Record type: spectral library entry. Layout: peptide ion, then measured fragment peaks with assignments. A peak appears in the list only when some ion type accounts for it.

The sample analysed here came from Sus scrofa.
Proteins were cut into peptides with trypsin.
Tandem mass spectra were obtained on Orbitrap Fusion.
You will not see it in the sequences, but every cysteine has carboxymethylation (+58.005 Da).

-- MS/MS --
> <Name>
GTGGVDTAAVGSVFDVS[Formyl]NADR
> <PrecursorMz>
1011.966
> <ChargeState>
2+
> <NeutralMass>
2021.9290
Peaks
{175.119, 7} [y1]
{273.120, 4} [b4]
{290.146, 2} [y2]
{329.147, 3} [int VS[Formyl]N]
{344.195, 6} [a5]
{354.179, 6} [b5-H2O]
{359.158, 3} [int DTAA]
{372.190, 4} [b5]
{469.208, 4} [b6-H2O]
{475.227, 2} [y4]
{487.218, 4} [b6]
{570.256, 4} [b7-H2O]
{588.269, 3} [b7]
{590.258, 7} [y5]
{641.294, 8} [b8-H2O]
{659.307, 4} [b8]
{689.326, 15} [y6]
{712.331, 15} [b9-H2O]
{730.342, 7} [b9]
{804.353, 8} [y7]
{811.399, 10} [b10-H2O]
{829.407, 4} [b10]
{868.417, 2} [b11-H2O]
{951.421, 20} [y8]
{955.449, 2} [b12-H2O]
{1050.490, 10} [y9]
{1137.522, 18} [y10]
{1176.540, 3} [y11-H2O]
{1194.544, 100} [y11]
{1275.611, 2} [y12-H2O]
{1293.613, 42} [y12]
{1364.649, 40} [y13]
{1435.685, 18} [y14]
{1518.718, 1} [y15-H2O]
{1536.732, 11} [y15]
{1634.744, 1} [y16-NH3]
{1651.764, 14} [y16]
Confidence in the match: 0.90

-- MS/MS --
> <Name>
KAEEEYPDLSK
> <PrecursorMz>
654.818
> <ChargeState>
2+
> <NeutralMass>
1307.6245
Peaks
{129.103, 100} [y1-H2O]
{130.087, 16} [y1-NH3]
{136.076, 9} [Y immonium]
{147.113, 27} [y1]
{183.114, 8} [b2-NH3]
{200.141, 15} [b2]
{213.088, 18} [int PD]
{216.135, 15} [y2-H2O]
{234.146, 55} [y2]
{241.083, 13} [int EE-H2O]
{259.094, 8} [int EE]
{311.174, 11} [b3-H2O]
{326.174, 11} [int PDL]
{329.185, 12} [b3]
{347.232, 47} [y3]
{413.207, 11} [int PDLS]
{458.229, 7} [b4]
{462.260, 7} [y4]
{541.302, 8} [y5-H2O]
{559.313, 86} [y5]
{587.272, 13} [b5]
{722.372, 38} [y6]
{732.327, 7} [b6-H2O]
{750.336, 40} [b6]
{833.410, 8} [y7-H2O]
{851.419, 24} [y7]
{962.419, 66} [b8]
{980.462, 28} [y8]
{1047.505, 7} [a9]
{1075.500, 23} [b9]
{1091.498, 12} [y9-H2O]
{1109.506, 52} [y9]
{1162.534, 16} [b10]
{1180.544, 71} [y10]
Confidence in the match: 0.99